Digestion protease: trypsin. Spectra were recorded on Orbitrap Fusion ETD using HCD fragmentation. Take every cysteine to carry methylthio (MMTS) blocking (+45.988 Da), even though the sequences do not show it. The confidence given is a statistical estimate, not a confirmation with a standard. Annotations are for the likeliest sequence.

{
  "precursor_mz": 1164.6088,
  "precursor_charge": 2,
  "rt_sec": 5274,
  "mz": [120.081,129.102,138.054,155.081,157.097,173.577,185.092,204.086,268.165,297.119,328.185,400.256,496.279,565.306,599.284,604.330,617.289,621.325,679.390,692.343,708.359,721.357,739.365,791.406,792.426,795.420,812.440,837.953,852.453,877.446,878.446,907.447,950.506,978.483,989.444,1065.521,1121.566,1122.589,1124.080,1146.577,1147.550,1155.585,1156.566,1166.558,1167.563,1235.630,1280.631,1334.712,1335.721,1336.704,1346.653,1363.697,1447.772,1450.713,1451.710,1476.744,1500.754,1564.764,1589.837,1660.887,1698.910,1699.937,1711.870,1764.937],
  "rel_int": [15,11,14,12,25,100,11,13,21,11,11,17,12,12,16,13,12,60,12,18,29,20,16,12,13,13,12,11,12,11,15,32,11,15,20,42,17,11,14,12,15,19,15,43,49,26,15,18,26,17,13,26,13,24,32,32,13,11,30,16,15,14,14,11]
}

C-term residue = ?
K = lysine.

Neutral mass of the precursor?
It is 2327.203 Da, since (m/z − 1.00728) × 2 gives that value.

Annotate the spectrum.
120.08 -> immonium F; 129.10 -> y1-H2O; 155.08 -> b2; 268.17 -> b3; 496.28 -> b5; 621.33 -> y5; 708.36 -> y6; 721.36 -> b8-H2O; 739.37 -> b8; 795.42 -> y16++; 852.45 -> b9; 907.45 -> y9; 978.48 -> y10; 1065.52 -> y11; 1146.58 -> y12-H2O; 1147.55 -> y12-NH3; 1155.59 -> parent-H2O++; 1235.63 -> y13; 1346.65 -> y14-NH3; 1363.70 -> y14; 1476.74 -> y15; 1589.84 -> y16; 1660.89 -> y17

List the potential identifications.
GPLLDDGALLQAVSAGAASPEFTK, confident